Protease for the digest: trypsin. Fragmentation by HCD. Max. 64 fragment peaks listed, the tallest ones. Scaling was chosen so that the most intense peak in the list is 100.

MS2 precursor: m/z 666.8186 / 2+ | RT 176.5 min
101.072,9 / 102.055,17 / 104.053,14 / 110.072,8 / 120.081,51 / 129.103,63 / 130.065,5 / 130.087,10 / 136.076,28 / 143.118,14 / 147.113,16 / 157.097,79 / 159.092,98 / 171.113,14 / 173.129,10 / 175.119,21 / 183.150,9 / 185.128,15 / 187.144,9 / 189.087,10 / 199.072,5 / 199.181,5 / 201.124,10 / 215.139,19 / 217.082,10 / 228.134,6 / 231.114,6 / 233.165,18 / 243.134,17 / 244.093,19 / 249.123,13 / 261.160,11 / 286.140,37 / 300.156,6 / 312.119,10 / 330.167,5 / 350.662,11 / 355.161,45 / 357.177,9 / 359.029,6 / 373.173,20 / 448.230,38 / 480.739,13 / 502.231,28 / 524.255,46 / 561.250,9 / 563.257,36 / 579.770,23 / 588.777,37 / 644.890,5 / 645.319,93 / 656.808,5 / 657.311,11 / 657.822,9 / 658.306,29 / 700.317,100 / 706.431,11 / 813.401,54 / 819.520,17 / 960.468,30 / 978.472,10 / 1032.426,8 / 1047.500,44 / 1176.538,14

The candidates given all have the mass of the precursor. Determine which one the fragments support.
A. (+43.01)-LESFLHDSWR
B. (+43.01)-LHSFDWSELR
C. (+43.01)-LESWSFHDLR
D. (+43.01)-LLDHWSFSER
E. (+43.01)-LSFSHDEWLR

The peptide is (+43.01)-LESFLHDSWR (A). How many b and y ions match? 16 for A, 5 for B, 11 for C, 5 for D and 5 for E.

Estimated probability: 0.99
Annotation:
imm. E	102.055
imm. H	110.072
imm. F	120.081
a1+	129.103
b1+	157.097
imm. W	159.092
y1+	175.119
int ES-CO	189.087
int ES-H2O	199.072
int ES	217.082
int FL-CO	233.165
int FL	261.160
b2+	286.140
y5++	350.662
b3-H2O+	355.161
b3+	373.173
y3+	448.230
y7++	480.739
b4-H2O+	502.231
y8++	524.255
y4+	563.257
b9++	579.770
y9++	588.777
prec-H2O++	657.822
prec-NH3++	658.306
y5+	700.317
y6+	813.401
y7+	960.468
y8+	1047.500
y9+	1176.538